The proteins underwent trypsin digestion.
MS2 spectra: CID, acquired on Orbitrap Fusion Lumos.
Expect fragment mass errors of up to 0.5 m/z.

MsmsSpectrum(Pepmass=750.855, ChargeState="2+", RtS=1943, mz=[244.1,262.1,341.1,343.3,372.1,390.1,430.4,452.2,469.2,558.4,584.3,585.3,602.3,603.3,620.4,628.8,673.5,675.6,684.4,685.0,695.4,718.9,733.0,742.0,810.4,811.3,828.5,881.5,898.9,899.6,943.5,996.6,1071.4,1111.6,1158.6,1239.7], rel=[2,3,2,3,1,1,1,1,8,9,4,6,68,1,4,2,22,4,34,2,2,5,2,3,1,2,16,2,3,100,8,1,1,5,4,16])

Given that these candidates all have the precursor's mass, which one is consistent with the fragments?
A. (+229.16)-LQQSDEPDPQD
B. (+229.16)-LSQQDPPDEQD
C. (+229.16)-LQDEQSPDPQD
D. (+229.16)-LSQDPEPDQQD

D

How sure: near certain
Fragment assignments: y2 = 262.1; y5 = 602.3; y7 = 828.5; y8 = 943.5; y10 = 1158.6; b1 = 343.3; b2 = 430.4; b3 = 558.4; b4 = 673.5; b6 = 899.6; b7 = 996.6; b8 = 1111.6; b9 = 1239.7; y5-H2O = 584.3; y5-NH3 = 585.3; y7-H2O = 810.4; p-H2O^2 = 742.0; y5 13C = 603.3